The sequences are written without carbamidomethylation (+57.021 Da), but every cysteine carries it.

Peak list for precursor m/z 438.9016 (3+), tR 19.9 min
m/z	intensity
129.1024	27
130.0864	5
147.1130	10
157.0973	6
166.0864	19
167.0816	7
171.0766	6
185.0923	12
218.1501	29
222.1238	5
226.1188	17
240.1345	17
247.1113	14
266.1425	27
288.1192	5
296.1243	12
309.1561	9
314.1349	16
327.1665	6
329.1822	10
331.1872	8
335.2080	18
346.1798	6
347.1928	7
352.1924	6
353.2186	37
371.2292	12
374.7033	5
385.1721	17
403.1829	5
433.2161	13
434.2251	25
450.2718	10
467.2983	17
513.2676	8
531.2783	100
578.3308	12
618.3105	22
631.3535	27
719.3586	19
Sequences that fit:
1. EKLPQTSPSEAK (99%)
Modified residues: none
Theoretical neutral mass: 1313.6827 Da
Error: +0.2 ppm
Explained intensity: 79%
Source protein: AMP-binding protein (SMUL_1978, A0AA86DYI0)
Residues: 499-510
Interpreted peaks: 147.1130: y1 +K, 218.1501: y2 +A, 347.1928: y3 +E, 434.2251: y4 +S, 531.2783: y5 +P, 266.1425: y5²⁺, 618.3105: y6 +S, 719.3586: y7 +T, 371.2292: b3 +EKL, 129.1024: y1-H2O, 130.0864: y1-NH3, 329.1822: y3-H2O, 513.2676: y5-H2O, 240.1345: b2-H2O, 353.2186: b3-H2O, 450.2718: b4-H2O, 578.3308: b5-H2O, 157.0973: int SP-CO, 167.0816: int SP-H2O, 185.0923: int SP, 226.1188: int PQ, 288.1192: int SEA, 296.1243: int PSE-H2O, 309.1561: int PQT-H2O, 314.1349: int PSE, 327.1665: int PQT, 385.1721: int PSEA, 467.2983: int KLPQ

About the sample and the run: Species in the dataset: Sulfurospirillum multivorans and Sulfurospirillum cavolei NBRC 109482. Sample conditions: material: cells; extract: crude extract, short SDS gel cleanup. Proteins were proteolysed with trypsin. Peptides were fragmented with HCD and the spectra were recorded on Orbitrap Fusion.